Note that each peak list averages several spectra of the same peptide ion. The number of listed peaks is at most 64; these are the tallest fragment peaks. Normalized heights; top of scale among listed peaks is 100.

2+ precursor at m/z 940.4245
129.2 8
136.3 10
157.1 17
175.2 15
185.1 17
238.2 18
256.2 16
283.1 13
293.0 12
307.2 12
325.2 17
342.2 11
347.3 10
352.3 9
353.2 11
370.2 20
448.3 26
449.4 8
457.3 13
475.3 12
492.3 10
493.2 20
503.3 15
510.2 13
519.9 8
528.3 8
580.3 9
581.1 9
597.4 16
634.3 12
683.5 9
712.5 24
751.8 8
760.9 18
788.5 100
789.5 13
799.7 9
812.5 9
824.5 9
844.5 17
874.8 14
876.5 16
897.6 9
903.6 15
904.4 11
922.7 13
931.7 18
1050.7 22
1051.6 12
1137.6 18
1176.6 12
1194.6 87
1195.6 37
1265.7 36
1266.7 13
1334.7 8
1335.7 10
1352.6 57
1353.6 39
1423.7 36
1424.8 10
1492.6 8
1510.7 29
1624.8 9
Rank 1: SPANSASAGSFDGPSVTGDR (prob. 0.99)
Mods: none
Theoretical neutral mass: 1878.8344 Da
Fragment ions:
157.1	a2 or y1-H2O
175.2	y1
185.1	b2
238.2	b3-H2O
256.2	b3
342.2	a4
347.3	y3
352.3	b4-H2O
353.2	b4-NH3
370.2	b4
448.3	y4
449.4	y4 M+1
457.3	b5
510.2	b6-H2O
528.3	b6
597.4	b7-H2O
634.3	y6
712.5	y15²⁺
788.5	y8
789.5	y8 M+1
812.5	b10-H2O
903.6	y9
931.7	prec-H2O²⁺
1050.7	y10
1051.6	y10 M+1
1137.6	y11
1176.6	y12-H2O
1194.6	y12
1195.6	y12 M+1
1265.7	y13
1266.7	y13 M+1
1335.7	y14-NH3
1352.6	y14
1353.6	y14 M+1
1423.7	y15
1424.8	y15 M+1
1492.6	y16-H2O
1510.7	y16
1624.8	y17

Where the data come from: The sample under study is from Zea mays. Note that fragmentation was by HCD. Low-resolution MS/MS; allow 0.5 m/z on fragment masses.